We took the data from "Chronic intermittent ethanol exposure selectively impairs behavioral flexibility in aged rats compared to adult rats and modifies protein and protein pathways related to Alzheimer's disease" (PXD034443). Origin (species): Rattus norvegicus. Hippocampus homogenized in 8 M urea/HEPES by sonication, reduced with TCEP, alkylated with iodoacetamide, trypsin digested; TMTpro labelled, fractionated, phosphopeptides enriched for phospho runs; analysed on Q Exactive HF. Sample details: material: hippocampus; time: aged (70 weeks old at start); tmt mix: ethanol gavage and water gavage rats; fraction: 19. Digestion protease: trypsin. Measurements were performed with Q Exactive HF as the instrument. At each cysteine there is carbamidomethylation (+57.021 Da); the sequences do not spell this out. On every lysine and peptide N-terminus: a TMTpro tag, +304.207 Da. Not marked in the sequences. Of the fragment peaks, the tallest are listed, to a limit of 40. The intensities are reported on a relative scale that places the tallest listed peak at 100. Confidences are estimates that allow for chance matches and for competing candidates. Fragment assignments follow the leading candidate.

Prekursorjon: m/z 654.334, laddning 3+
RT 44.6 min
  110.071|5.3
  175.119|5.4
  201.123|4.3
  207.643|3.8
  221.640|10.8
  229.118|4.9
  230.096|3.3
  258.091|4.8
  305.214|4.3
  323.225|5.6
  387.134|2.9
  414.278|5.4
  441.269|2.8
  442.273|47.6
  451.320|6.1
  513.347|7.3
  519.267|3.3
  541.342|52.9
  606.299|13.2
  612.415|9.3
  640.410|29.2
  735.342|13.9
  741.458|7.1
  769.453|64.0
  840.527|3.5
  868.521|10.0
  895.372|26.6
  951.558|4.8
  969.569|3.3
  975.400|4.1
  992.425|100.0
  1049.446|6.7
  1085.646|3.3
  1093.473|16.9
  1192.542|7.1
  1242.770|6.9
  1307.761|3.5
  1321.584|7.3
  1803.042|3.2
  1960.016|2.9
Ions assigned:
| m/z | ion |
|---|---|
| 175.119 | y1 +R |
| 519.267 | y4 +GWT |
| 606.299 | y5 +S |
| 735.342 | y6 +E |
| 895.372 | y7 +C |
| 992.425 | y8 +P |
| 1093.473 | y9 +T |
| 1192.542 | y10 +V |
| 1321.584 | y11 +E |
| 442.273 | b1 +H |
| 221.640 | b1^2 |
| 541.342 | b2 +V |
| 640.410 | b3 +V |
| 769.453 | b4 +E |
| 868.521 | b5 +V |
| 969.569 | b6 +T |
| 975.400 | y8-17 |
| 951.558 | b6-18 |
| 414.278 | a1 |
| 513.347 | a2 |
| 612.415 | a3 |
| 741.458 | a4 |
| 840.527 | a5 |
| 201.123 | int. VT |
| 229.118 | int. VE |
| 230.096 | int. PC-28 |
| 258.091 | int. PC |
| 387.134 | int. PCE |
| 110.071 | immonium H |
| 305.214 | intact tag |
Rank 1: HVVEVTPCESGWTR
Chance of being right: 99%
Modified residues: only the fixed ones
Chemical formula: C79[13C]7H134N22[15N]2O26S
Share of listed intensity explained: 92%
Bond coverage: 11 of 13
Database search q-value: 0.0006
Protein: WD repeat-containing protein 81 (Wdr81, D4A929)
Taxon: Rattus norvegicus
Neutral mass: 1959.980 Da